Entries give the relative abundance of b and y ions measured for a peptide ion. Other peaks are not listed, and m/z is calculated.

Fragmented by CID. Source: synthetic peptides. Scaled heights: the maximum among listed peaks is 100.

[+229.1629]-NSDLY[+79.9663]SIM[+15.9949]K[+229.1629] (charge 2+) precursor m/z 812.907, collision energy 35
1) 344.2131; 17 "b_1+"
2) 362.2173; 1 "y_4++"
3) 376.2757; 50 "y_1+"
4) 431.2452; 15 "b_2+"
5) 483.7321; 2 "y_5++"
6) 523.3112; 14 "y_2+"
7) 540.2741; 4 "y_6++"
8) 546.2721; 100 "b_3+"
9) 636.3952; 9 "y_3+"
10) 641.3036; 2 "y_8++"
11) 659.3562; 25 "b_4+"
12) 723.4272; 29 "y_4+"
13) 902.3858; 16 "b_5+"
14) 966.4569; 15 "y_5+"
15) 989.4178; 3 "b_6+"
16) 1079.5409; 62 "y_6+"
17) 1102.5020; 10 "b_7+"
18) 1194.5679; 10 "y_7+"
19) 1249.5374; 15 "b_8+"
20) 1281.6000; 10 "y_8+"

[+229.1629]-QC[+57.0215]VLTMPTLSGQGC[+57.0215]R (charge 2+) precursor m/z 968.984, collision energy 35
1) 358.2288; 28 "b_1+"
2) 392.1711; 7 "y_3+"
3) 488.2375; 5 "y_9++"
4) 518.2595; 56 "b_2+"
5) 520.2296; 7 "y_4+"
6) 553.7577; 2 "y_10++"
7) 577.2511; 16 "y_5+"
8) 604.2816; 2 "y_11++"
9) 617.3278; 72 "b_3+"
10) 660.8235; 12 "y_12++"
11) 664.2831; 28 "y_6+"
12) 710.3578; 5 "y_13++"
13) 730.4119; 84 "b_4+"
14) 777.3672; 16 "y_7+"
15) 790.3731; 7 "y_14++"
16) 831.4596; 100 "b_5+"
17) 878.4149; 19 "y_8+"
18) 962.5001; 5 "b_6+"
19) 975.4677; 63 "y_9+"
20) 1106.5082; 60 "y_10+"
21) 1160.6005; 9 "b_8+"
22) 1207.5558; 86 "y_11+"
23) 1273.6846; 14 "b_9+"
24) 1320.6399; 51 "y_12+"
25) 1360.7166; 7 "b_10+"
26) 1419.7083; 19 "y_13+"
27) 1545.7966; 7 "b_12+"
28) 1579.7389; 21 "y_14+"
29) 1762.8488; 9 "b_14+"

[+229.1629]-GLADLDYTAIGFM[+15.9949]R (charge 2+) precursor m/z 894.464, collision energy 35
1) 287.1917; 8 "b_1+"
2) 400.2757; 11 "b_2+"
3) 469.2228; 5 "y_3+"
4) 471.3128; 9 "b_3+"
5) 487.7419; 3 "y_8++"
6) 526.2442; 4 "y_4+"
7) 545.2553; 1 "y_9++"
8) 586.3398; 77 "b_4+"
9) 639.3283; 2 "y_5+"
10) 659.3108; 1 "y_11++"
11) 694.8294; 1 "y_12++"
12) 699.4238; 8 "b_5+"
13) 710.3654; 3 "y_6+"
14) 751.3714; 1 "y_13++"
15) 811.4131; 5 "y_7+"
16) 814.4508; 100 "b_6+"
17) 974.4764; 46 "y_8+"
18) 977.5141; 8 "b_7+"
19) 1078.5618; 6 "b_8+"
20) 1089.5034; 5 "y_9+"
21) 1149.5989; 11 "b_9+"
22) 1202.5874; 34 "y_10+"
23) 1262.6830; 20 "b_10+"
24) 1317.6144; 6 "y_11+"
25) 1319.7045; 13 "b_11+"
26) 1388.6515; 6 "y_12+"
27) 1466.7728; 9 "b_12+"
28) 1501.7356; 5 "y_13+"
29) 1613.8082; 11 "b_13+"

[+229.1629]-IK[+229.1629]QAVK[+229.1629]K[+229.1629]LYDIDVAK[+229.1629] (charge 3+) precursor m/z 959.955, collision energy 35
1) 331.2077; 1 "y_4++"
2) 343.2543; 2 "b_1+"
3) 376.2757; 32 "y_1+"
4) 387.7498; 2 "y_5++"
5) 414.7890; 2 "b_3++"
6) 447.3128; 10 "y_2+"
7) 499.8418; 1 "b_5++"
8) 546.3813; 29 "y_3+"
9) 661.4082; 8 "y_4+"
10) 678.4707; 6 "b_6++"
11) 700.5121; 9 "b_2+"
12) 761.9659; 3 "y_9++"
13) 774.4922; 44 "y_5+"
14) 828.5707; 8 "b_3+"
15) 857.0997; 29 "b_7++"
16) 889.5192; 10 "y_6+"
17) 899.6078; 21 "b_4+"
18) 913.6417; 30 "b_8++"
19) 940.5948; 7 "y_10++"
20) 990.1290; 8 "y_11++"
21) 995.1733; 17 "b_9++"
22) 998.6763; 7 "b_5+"
23) 1025.6476; 2 "y_12++"
24) 1052.5825; 100 "y_7+"
25) 1089.6769; 7 "y_13++"
26) 1109.2289; 9 "b_11++"
27) 1165.6666; 11 "y_8+"
28) 1166.7423; 83 "b_12++"
29) 1216.2765; 8 "b_13++"
30) 1251.7950; 10 "b_14++"
31) 1268.3058; 7 "y_14++"
32) 1355.9342; 2 "b_6+"
33) 1522.9246; 2 "y_9+"